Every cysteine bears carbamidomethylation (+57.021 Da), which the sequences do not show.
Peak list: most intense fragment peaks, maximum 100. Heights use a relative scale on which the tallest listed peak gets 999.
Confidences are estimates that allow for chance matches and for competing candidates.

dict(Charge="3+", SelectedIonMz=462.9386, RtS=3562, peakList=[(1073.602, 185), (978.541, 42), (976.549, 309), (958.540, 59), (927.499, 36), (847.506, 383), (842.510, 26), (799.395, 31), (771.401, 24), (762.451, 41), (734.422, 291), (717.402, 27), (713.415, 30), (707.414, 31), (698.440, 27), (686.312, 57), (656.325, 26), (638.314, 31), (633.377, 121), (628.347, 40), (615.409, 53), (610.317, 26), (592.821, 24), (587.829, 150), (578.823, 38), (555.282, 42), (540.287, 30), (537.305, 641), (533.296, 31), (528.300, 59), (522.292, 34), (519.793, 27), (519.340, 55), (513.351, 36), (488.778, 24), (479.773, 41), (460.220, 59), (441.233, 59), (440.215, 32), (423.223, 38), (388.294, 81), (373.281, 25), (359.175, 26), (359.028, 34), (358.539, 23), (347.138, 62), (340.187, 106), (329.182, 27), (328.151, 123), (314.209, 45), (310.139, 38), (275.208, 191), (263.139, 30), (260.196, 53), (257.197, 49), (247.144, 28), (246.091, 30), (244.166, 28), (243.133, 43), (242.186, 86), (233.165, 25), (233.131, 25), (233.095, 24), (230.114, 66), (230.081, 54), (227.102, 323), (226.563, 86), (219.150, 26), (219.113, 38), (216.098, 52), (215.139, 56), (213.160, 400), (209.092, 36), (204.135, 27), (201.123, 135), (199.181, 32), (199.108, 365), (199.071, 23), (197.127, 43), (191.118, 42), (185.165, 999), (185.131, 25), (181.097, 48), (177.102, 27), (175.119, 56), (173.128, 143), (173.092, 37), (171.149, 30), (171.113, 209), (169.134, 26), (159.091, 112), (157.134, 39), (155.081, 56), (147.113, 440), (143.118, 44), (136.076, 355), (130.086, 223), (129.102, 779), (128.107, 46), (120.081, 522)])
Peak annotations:
147.113 y1
275.208 y2
388.294 y3
633.377 y5
734.422 y6
847.506 y7
976.549 y8
488.778 y8²⁺
1073.602 y9
537.305 y9²⁺
358.539 y9³⁺
587.829 y10²⁺
213.160 b2
314.209 b3
129.102 y1-H2O
130.086 y1-NH3
257.197 y2-H2O
717.402 y6-NH3
958.540 y8-H2O
479.773 y8-H2O²⁺
528.300 y9-H2O²⁺
578.823 y10-H2O²⁺
522.292 b5-H2O
185.165 a2
171.113 int TP-CO
173.128 int VT-CO
181.097 int TP-H2O
197.127 int LT-H2O
199.108 int TP
201.123 int VT
209.092 int PE-H2O
215.139 int LT
216.098 int TN
227.102 int PE
242.186 int LK
243.133 int EL
246.091 int NM
310.139 int TPE-H2O
328.151 int TPE
329.182 int LTN
340.187 int PEL
347.138 int TNM
359.175 int NML
441.233 int TPEL
460.220 int LTNM
Leading candidate: IVTPELTNMLKK
Estimated probability: 99%
Not ruled out: none
Mods: none | Molecular formula: C62H111N15O18S | Precursor error: -0.9 ppm | Matched intensity: 73% | Backbone bonds with an ion: 9 of 11 | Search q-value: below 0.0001 | Source protein: L-lysine 2,3-aminomutase (Ferpe_0541, H9UAY6) | Position in protein: 212-223 | Cleavage: one end was not made by the enzyme

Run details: In terms of species, the sample is from Fervidobacterium pennivorans DSM 9078. Conditions of this sample: strain: DSM 9078; genome: CP003260. Protein cleavage by trypsin. Instrument: Orbitrap Exploris 480.